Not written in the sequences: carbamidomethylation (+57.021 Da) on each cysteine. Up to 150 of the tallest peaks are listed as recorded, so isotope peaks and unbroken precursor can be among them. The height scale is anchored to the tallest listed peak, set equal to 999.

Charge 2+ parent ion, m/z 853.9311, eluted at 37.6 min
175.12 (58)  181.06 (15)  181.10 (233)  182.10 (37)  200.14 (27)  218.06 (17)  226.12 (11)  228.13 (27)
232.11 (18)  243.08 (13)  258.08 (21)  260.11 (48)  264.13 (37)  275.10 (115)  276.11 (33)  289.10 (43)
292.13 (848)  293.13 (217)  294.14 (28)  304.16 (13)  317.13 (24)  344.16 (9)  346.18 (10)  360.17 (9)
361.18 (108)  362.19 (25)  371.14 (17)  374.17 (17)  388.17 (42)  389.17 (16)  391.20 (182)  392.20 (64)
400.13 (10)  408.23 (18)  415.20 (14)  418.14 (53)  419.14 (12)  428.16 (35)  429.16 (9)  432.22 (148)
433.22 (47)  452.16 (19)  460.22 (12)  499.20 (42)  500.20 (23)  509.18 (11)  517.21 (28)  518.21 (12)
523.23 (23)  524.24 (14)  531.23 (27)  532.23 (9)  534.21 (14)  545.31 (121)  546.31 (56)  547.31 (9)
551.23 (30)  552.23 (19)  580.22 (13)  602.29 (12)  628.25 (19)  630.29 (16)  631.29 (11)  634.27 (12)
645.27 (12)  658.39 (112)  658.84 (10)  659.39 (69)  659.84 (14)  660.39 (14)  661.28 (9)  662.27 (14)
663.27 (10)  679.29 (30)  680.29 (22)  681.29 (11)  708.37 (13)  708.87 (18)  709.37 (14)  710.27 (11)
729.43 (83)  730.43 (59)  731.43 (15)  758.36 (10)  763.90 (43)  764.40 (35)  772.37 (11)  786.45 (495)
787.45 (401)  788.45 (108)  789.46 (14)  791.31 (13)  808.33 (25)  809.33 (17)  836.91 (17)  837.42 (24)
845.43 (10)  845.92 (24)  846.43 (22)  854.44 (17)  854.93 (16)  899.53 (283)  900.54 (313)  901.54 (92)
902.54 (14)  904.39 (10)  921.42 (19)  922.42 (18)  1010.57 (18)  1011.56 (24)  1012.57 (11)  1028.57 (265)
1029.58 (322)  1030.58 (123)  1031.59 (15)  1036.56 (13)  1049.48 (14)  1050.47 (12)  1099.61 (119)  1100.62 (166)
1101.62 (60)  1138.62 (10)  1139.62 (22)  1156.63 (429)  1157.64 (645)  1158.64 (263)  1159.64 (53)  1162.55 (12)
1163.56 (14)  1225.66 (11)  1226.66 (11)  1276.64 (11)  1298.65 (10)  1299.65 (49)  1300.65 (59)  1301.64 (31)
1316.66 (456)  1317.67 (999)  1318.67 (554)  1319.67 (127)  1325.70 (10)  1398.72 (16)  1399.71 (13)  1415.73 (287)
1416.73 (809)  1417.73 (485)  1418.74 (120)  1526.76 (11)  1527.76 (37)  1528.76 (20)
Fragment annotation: y1 at 175.12, QV-CO internal at 200.14, CG internal at 218.06, QV internal at 228.13, VC-CO internal at 232.11, VC internal at 260.11, a2 at 264.13, b2-NH3 at 275.10, b2-NH3 isotope at 276.11, CGA internal at 289.10, b2 at 292.13, b2 isotope at 293.13, b2 2nd isotope at 294.14, y2 at 304.16, VCG internal at 317.13, y3-NH3 at 344.16, y3 at 361.18, y3 isotope at 362.19, b3-NH3 at 374.17, QVC internal at 388.17, QVC internal isotope at 389.17, b3 at 391.20, b3 isotope at 392.20, y4-NH3 at 415.20, CGAE internal at 418.14, CGAE internal isotope at 419.14, y4 at 432.22, y4 isotope at 433.22, a4 at 523.23, a4 isotope at 524.24, b4-NH3 at 534.21, y5 at 545.31, y5 isotope at 546.31, y5 2nd isotope at 547.31, b4 at 551.23, b4 isotope at 552.23, y6 at 658.39, y13²⁺ at 658.84, y6 isotope at 659.39, y6 2nd isotope at 660.39, b6-H2O at 661.28, b6-NH3 at 662.27, b6-NH3 isotope at 663.27, b6 at 679.29, b6 isotope at 680.29, y14²⁺ at 708.37, y14²⁺ isotope at 708.87, y14²⁺ 2nd isotope at 709.37, y7 at 729.43, y7 isotope at 730.43, y7 2nd isotope at 731.43, y8 at 786.45, y8 isotope at 787.45, y8 2nd isotope at 788.45, y8 3rd isotope at 789.46, b7-NH3 at 791.31, b7 at 808.33, b7 isotope at 809.33, precursor-NH3²⁺ at 845.43, y9 at 899.53, y9 isotope at 900.54, y9 2nd isotope at 901.54, y9 3rd isotope at 902.54, b8-NH3 at 904.39, b8 at 921.42, b8 isotope at 922.42, y10-H2O at 1010.57, y10 at 1028.57, y10 isotope at 1029.58, y10 2nd isotope at 1030.58, y10 3rd isotope at 1031.59, b10 at 1049.48, b10 isotope at 1050.47, y11 at 1099.61, y12-H2O at 1138.62, y12-NH3 at 1139.62, y12 at 1156.63, b11 at 1162.55, y13-H2O at 1298.65, y13-NH3 at 1299.65, y13-NH3 isotope at 1300.65, y13 at 1316.66, y14 at 1415.73, y15-NH3 at 1526.76
ID: YQVCGAELGALLAGER (99%)
Chemical formula: C73H119N21O24S; Theoretical neutral mass: 1705.8458 Da; Explained intensity: 57%; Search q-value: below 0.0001; Stretches of unproven order: Y1-Q2

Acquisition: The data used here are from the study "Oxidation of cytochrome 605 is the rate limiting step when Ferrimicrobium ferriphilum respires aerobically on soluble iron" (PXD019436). Derived from Ferrimicrobium acidiphilum DSM 19497. Sample conditions: strain: DSM 19497; material: cells. Proteins were proteolysed with trypsin. Fragmentation: HCD; instrument: Orbitrap Fusion.